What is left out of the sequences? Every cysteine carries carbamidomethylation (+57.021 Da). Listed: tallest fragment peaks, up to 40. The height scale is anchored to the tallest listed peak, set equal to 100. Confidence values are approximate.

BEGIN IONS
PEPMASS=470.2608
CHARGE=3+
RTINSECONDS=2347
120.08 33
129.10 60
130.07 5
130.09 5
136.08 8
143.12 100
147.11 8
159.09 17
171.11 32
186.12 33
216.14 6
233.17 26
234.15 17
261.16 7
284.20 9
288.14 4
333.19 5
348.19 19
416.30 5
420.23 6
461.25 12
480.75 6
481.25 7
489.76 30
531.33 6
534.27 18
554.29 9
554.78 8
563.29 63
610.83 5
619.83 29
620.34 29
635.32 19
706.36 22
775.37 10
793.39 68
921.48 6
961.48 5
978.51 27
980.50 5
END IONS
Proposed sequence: GLLFGKSATWNSK
Chance of being right: 0.99
Mods: none | Chemical formula: C65H101N17O18 | Precursor mass error: +6.7 ppm | Intensity explained: 95% | Bonds covered: 11 of 12 | Protein: Glutathione S-transferase Mu 5 (GSTM5, P46439) | Protein's organism: Homo sapiens | Neutral mass: 1407.761 Da
Fragment annotation: 147.11: y1, 234.15: y2, 348.19: y3, 534.27: y4, 635.32: y5, 706.36: y6, 793.39: y7, 921.48: y8, 461.25: y8(2+), 978.51: y9, 489.76: y9(2+), 563.29: y10(2+), 619.83: y11(2+), 171.11: b2, 284.20: b3, 129.10: y1-H2O, 130.09: y1-NH3, 216.14: y2-H2O, 775.37: y7-H2O, 961.48: y9-NH3, 480.75: y9-H2O(2+), 554.29: y10-H2O(2+), 610.83: y11-H2O(2+), 143.12: a2, 186.12: int GK, 233.17: int LF-CO, 261.16: int LF, 288.14: int TW, 333.19: int FGK, 420.23: int FGKS, 120.08: imm. F, 159.09: imm. W, 481.25: y9-H2O(2+) iso1, 620.34: y11(2+) iso1

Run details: organism=Homo sapiens. The digest was prepared with trypsin. Spectra were acquired by HCD fragmentation.